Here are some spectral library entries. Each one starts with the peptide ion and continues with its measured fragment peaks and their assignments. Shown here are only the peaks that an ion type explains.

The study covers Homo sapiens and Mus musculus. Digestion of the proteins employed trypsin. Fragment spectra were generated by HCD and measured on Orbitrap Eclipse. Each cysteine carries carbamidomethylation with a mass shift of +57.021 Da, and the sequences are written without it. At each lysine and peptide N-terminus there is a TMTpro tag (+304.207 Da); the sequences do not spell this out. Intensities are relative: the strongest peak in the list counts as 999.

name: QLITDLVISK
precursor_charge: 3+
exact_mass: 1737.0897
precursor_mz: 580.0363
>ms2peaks
productMz=201.123 RelativeIntensity=49 ion=int IS
productMz=217.081 RelativeIntensity=68 ion=int TD
productMz=305.214 RelativeIntensity=89 ion=cleaved tag
productMz=330.166 RelativeIntensity=34 ion=int ITD
productMz=405.278 RelativeIntensity=46 ion=a1
productMz=433.273 RelativeIntensity=411 ion=b1
productMz=451.320 RelativeIntensity=387 ion=y1
productMz=518.362 RelativeIntensity=75 ion=a2
productMz=538.352 RelativeIntensity=753 ion=y2
productMz=546.357 RelativeIntensity=821 ion=b2
productMz=631.446 RelativeIntensity=35 ion=a3
productMz=651.436 RelativeIntensity=466 ion=y3
productMz=659.441 RelativeIntensity=247 ion=b3
productMz=750.503 RelativeIntensity=54 ion=y4
productMz=760.488 RelativeIntensity=68 ion=b4
productMz=875.515 RelativeIntensity=999 ion=b5
productMz=960.601 RelativeIntensity=34 ion=y6-H2O
productMz=988.599 RelativeIntensity=199 ion=b6
productMz=1087.666 RelativeIntensity=51 ion=b7
//
Probability: 0.99

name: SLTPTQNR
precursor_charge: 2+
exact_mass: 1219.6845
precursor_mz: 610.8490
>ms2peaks
productMz=158.092 RelativeIntensity=167 ion=y1-NH3
productMz=175.119 RelativeIntensity=673 ion=y1
productMz=272.135 RelativeIntensity=285 ion=y2-NH3
productMz=305.215 RelativeIntensity=250 ion=cleaved tag
productMz=309.156 RelativeIntensity=315 ion=int PTQ-H2O
productMz=327.166 RelativeIntensity=207 ion=int PTQ
productMz=392.247 RelativeIntensity=413 ion=b1
productMz=441.210 RelativeIntensity=209 ion=int PTQN
productMz=505.331 RelativeIntensity=536 ion=b2
productMz=588.368 RelativeIntensity=202 ion=b3-H2O
productMz=598.295 RelativeIntensity=830 ion=y5-NH3
productMz=606.379 RelativeIntensity=999 ion=b3
productMz=615.321 RelativeIntensity=533 ion=y5
productMz=699.343 RelativeIntensity=162 ion=y6-NH3
productMz=716.368 RelativeIntensity=205 ion=y6
productMz=804.478 RelativeIntensity=152 ion=b5
productMz=829.452 RelativeIntensity=162 ion=y7
//
Probability: 0.99

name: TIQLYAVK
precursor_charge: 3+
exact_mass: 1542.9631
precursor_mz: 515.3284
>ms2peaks
productMz=136.076 RelativeIntensity=828 ion=Imm-Y
productMz=207.113 RelativeIntensity=75 ion=int YA-CO
productMz=235.108 RelativeIntensity=42 ion=int YA
productMz=305.214 RelativeIntensity=152 ion=cleaved tag
productMz=406.262 RelativeIntensity=371 ion=b1
productMz=451.320 RelativeIntensity=812 ion=y1
productMz=491.351 RelativeIntensity=45 ion=a2
productMz=501.335 RelativeIntensity=53 ion=b2-H2O
productMz=519.346 RelativeIntensity=499 ion=b2
productMz=550.389 RelativeIntensity=309 ion=y2
productMz=619.410 RelativeIntensity=91 ion=a3
productMz=621.426 RelativeIntensity=240 ion=y3
productMz=647.405 RelativeIntensity=999 ion=b3
productMz=732.494 RelativeIntensity=92 ion=a4
productMz=760.489 RelativeIntensity=493 ion=b4
productMz=784.489 RelativeIntensity=57 ion=y4
//
Probability: 0.99